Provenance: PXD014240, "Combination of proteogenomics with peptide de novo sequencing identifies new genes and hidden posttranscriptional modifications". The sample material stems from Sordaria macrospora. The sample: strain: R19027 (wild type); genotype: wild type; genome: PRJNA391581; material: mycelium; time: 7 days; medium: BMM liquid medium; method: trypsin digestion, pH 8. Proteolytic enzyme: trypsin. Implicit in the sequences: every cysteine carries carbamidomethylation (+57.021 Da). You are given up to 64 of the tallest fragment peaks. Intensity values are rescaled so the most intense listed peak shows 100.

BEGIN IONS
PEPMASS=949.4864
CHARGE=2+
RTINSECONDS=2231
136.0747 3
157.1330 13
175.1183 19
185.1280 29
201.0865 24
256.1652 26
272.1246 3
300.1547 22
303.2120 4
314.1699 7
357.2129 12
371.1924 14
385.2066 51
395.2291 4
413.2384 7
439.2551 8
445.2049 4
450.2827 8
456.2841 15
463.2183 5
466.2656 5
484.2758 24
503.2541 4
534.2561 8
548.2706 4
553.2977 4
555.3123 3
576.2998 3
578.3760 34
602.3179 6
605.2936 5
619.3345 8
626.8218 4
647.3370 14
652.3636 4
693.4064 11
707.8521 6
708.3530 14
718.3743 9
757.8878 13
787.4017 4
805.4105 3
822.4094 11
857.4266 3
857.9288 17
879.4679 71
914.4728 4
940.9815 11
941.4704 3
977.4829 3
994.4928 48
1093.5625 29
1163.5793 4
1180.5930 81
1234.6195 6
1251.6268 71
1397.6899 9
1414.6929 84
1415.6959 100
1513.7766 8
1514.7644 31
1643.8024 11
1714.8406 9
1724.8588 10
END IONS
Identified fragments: {"imm Y": 136.0747, "a(2)+": 157.1330, "y(1)+": 175.1183, "b(2)+": 185.1280, "AE internal": 201.0865, "b(3)+": 256.1652, "VDG internal": 272.1246, "AEV internal": 300.1547, "y(2)+": 303.2120, "LAE internal": 314.1699, "a(4)+": 357.2129, "b(4)+": 385.2066, "LAEV internal": 413.2384, "y(3)+": 450.2827, "a(5)+": 456.2841, "AEVY internal": 463.2183, "b(5)-H2O+": 466.2656, "b(5)+": 484.2758, "y(4)+": 578.3760, "b(6)+": 647.3370, "y(5)+": 693.4064, "y(12)++": 707.8521, "b(7)+": 718.3743, "b(8)-H2O+": 787.4017, "b(8)+": 805.4105, "y(15)++": 857.4266, "y(7)+": 879.4679, "p-NH3++": 940.9815, "y(8)+": 994.4928, "y(9)+": 1093.5625, "y(10)-NH3+": 1163.5793, "y(10)+": 1180.5930, "y(11)+": 1251.6268, "y(12)+": 1414.6929, "y(12)+ 13C": 1415.6959, "y(13)+": 1513.7766}
Proposed peptide: ALAEVYASVDGEDKFKR, probability 99%
Modifications: none; Elemental formula: C84H132N22O28; Intensity explained: 79%; Backbone bonds with an ion: 14 of 16; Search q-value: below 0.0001; Source protein: Catalase-peroxidase (katG, A0A8S8ZXI8); Organism: Sordaria macrospora; Measured neutral mass: 1896.958 Da; Order taken from the database: A1-L2, G11-E12